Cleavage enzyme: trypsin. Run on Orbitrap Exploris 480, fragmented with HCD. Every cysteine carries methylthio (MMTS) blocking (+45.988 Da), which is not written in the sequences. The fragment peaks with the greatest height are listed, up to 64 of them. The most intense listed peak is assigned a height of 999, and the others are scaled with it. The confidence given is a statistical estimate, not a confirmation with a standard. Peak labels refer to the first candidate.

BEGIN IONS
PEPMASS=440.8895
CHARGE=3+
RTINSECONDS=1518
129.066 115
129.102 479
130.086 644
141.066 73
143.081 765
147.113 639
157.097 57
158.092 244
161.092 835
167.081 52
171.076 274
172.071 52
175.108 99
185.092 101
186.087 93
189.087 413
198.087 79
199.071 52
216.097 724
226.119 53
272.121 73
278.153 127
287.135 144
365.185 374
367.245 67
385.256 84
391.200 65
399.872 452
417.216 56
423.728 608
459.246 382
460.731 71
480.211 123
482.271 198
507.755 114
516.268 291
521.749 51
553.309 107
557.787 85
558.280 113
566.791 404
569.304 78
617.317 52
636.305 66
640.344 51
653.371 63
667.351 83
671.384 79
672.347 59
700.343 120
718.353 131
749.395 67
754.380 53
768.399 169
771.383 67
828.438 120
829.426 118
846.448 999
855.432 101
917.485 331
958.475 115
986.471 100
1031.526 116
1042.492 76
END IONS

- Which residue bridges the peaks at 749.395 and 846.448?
  The spacing of 97.053 matches proline (P), whose residue mass is 97.053.

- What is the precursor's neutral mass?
  First m/z − 1.00728, then × 3: 1319.647 Da.

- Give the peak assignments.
  147.11 is y1 +K | 278.15 is y2 +M | 365.19 is y3 +S | 480.21 is y4 +N[+0.9840] | 749.40 is y6 +IR | 846.45 is y7 +P | 423.73 is y7^2+ | 917.49 is y8 +A | 459.25 is y8^2+ | 1031.53 is y9 +N | 516.27 is y9^2+ | 566.79 is y10^2+ +T | 617.32 is y11^2+ +T | 189.09 is b2 +ST | 129.10 is y1-H2O | 130.09 is y1-NH3 | 828.44 is y7-H2O | 829.43 is y7-NH3 | 507.76 is y9-NH3^2+ | 557.79 is y10-H2O^2+ | 558.28 is y10-NH3^2+ | 171.08 is b2-H2O | 272.12 is b3-H2O | 161.09 is a2 | 158.09 is int NA-CO | 186.09 is int NA | 198.09 is int TN-H2O | 216.10 is int TN | 287.14 is int TNA | 367.25 is int PIR | 482.27 is int PIRN[+0.9840] | 569.30 is int PIRN[+0.9840]S | 700.34 is int PIRN[+0.9840]SM

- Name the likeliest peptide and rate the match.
  STTNAPIRN[+0.9840]SMK
Conf.: 0.98

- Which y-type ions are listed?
  y1, y2, y3, y4, y6, y7, y8, y9, y10 and y11.

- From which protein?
  Eukaryotic translation initiation factor 5B (AXG93_4242s1090, A0A176VVP8), residues 1078 to 1089 (other genes whose proteins hold it: 1).

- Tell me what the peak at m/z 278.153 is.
  What appears at m/z 278.153 is y2, namely the last 2 residues (MK), charge 1+.

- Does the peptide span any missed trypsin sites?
  1, C-terminal to R8.